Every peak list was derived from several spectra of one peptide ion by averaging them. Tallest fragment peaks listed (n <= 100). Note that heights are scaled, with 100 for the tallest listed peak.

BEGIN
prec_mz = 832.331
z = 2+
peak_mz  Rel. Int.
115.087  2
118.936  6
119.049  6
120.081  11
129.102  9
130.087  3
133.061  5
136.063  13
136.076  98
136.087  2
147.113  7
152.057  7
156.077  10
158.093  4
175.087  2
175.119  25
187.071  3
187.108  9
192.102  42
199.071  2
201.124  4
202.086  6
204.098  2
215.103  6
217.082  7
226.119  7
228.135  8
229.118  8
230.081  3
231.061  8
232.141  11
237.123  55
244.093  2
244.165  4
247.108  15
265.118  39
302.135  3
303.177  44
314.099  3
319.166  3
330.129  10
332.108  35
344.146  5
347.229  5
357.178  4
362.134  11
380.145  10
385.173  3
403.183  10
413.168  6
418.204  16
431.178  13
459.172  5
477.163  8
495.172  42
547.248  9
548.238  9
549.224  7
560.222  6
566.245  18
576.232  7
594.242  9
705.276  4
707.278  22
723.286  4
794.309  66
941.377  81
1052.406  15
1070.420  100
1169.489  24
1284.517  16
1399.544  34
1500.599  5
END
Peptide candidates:
* YTDDVEFSC[+57.0215]EDAGR	secure
Modified residues: carbamidomethylation on C9
Chemical formula: C68H98N18O29S
Matched intensity: 82%
Backbone bonds with an ion: 13 of 13
Taxon: Escherichia coli
Peak labels: 120.081 (immonium F), 136.076 (immonium Y), 158.093 (y1-NH3), 175.119 (y1), 187.071 (int. DA), 187.108 (int. DV-CO), 199.071 (int. TD-H2O), 201.124 (int. VE-CO), 215.103 (int. DV), 217.082 (int. TD), 229.118 (int. VE), 231.061 (int. DD), 232.141 (y2), 237.123 (a2), 244.093 (int. DAG), 247.108 (b2-H2O), 265.118 (b2), 303.177 (y3), 314.099 (int. TDD-H2O), 330.129 (int. DDV), 332.108 (int. TDD), 344.146 (int. DVE), 362.134 (b3-H2O), 380.145 (b3), 418.204 (y4), 431.178 (int. TDDV), 459.172 (int. DDVE), 477.163 (b4-H2O), 495.172 (b4), 547.248 (y5), 566.245 (a5), 576.232 (b5-H2O), 594.242 (b5), 705.276 (b6-H2O), 707.278 (y6), 723.286 (b6), 794.309 (y7), 941.377 (y8), 1052.406 (y9-H2O), 1070.420 (y9), 1169.489 (y10), 1284.517 (y11), 1399.544 (y12), 1500.599 (y13)

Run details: Organism: Escherichia coli. Peptide fragmentation: HCD.